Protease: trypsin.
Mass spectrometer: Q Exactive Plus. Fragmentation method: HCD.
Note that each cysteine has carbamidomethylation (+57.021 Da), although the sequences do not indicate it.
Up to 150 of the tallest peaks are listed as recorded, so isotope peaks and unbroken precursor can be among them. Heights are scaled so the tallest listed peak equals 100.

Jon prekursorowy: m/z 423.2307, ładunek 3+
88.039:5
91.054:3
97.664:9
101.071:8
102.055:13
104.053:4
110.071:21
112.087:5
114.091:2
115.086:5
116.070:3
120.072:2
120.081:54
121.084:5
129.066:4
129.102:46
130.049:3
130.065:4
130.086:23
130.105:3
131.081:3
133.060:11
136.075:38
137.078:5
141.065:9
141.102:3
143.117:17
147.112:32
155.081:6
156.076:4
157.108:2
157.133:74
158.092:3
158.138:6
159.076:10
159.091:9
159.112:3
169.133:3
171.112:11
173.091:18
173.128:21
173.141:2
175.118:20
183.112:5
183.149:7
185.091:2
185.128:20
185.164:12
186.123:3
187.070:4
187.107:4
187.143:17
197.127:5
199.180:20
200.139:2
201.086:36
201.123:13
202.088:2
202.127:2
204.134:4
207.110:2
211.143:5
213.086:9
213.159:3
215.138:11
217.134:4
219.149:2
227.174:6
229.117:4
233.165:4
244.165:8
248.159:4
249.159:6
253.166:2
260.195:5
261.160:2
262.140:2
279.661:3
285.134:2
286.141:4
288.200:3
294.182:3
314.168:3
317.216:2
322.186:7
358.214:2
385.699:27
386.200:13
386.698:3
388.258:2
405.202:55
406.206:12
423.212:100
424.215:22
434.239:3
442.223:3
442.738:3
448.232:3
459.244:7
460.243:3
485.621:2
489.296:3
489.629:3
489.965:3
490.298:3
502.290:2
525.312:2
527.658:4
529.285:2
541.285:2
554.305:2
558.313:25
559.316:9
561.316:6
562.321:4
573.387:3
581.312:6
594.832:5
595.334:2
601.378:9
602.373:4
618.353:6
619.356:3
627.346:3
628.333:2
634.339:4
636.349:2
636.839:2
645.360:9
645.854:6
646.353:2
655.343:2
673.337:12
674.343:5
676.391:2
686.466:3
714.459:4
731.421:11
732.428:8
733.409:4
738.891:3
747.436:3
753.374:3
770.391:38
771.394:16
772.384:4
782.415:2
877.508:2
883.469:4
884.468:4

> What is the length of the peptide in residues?
A total of 11 residues.

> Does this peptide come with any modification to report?
Negative.

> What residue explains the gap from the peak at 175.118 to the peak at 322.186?
The difference is 147.068, which corresponds to phenylalanine (F), residue mass 147.068.

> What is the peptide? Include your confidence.
* AIAELPDVHFR [99%]

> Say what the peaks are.
* 175.118 = y1
* 322.186 = y2
* 459.244 = y3
* 558.313 = y4
* 279.661 = y4^2
* 673.337 = y5
* 770.391 = y6
* 385.699 = y6^2
* 883.469 = y7
* 185.128 = b2
* 157.108 = y1-H2O
* 158.092 = y1-NH3
* 541.285 = y4-NH3
* 157.133 = a2
* 634.339 = prec^2
* 314.168 = int IAE
* 88.039 = D immonium
* 102.055 = E immonium
* 110.071 = H immonium
* 112.087 = R-NH3 immonium
* 120.081 = F immonium
* 121.084 = F immonium isotope
* 158.138 = a2 isotope
* 386.200 = y6^2 isotope
* 386.698 = y6^2 2nd isotope
* 460.243 = y3 isotope
* 559.316 = y4 isotope
* 674.343 = y5 isotope
* 771.394 = y6 isotope
* 884.468 = y7 isotope

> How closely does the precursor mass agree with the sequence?
With a calculated m/z of 423.2313, the error comes to -1.4 ppm.